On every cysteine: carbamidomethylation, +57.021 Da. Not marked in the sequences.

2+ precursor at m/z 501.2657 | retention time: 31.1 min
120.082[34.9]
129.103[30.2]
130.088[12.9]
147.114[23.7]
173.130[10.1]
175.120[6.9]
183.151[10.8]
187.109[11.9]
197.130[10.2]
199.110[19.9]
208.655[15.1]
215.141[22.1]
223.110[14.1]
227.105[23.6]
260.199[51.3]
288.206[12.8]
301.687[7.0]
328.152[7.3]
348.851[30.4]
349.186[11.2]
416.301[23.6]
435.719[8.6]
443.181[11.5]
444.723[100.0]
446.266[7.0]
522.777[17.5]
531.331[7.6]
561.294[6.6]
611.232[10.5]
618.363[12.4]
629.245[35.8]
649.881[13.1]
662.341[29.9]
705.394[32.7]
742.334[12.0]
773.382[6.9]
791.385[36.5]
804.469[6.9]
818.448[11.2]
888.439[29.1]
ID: LPETDADLK 0.99
Mods: none
Monoisotopic mass: 1000.5077 Da
Precursor error: +9.1 ppm
Share of listed intensity explained: 59%
Neutral mass: 1000.517 Da
Peak labels:
y1-H2O	129.103
y1-NH3	130.088
y1	147.114
a2	183.151
internal PE-CO	199.110
internal PE	227.105
y2	260.199
internal PET	328.152
y8-H2O²⁺	435.719
internal PETD	443.181
y8²⁺	444.723
y4	446.266
y5	561.294
internal PETDAD	629.245
y6	662.341
b7	742.334
y7-H2O	773.382
y7	791.385
y8	888.439

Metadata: The sample comes from Homo sapiens. Spectra were acquired by HCD fragmentation.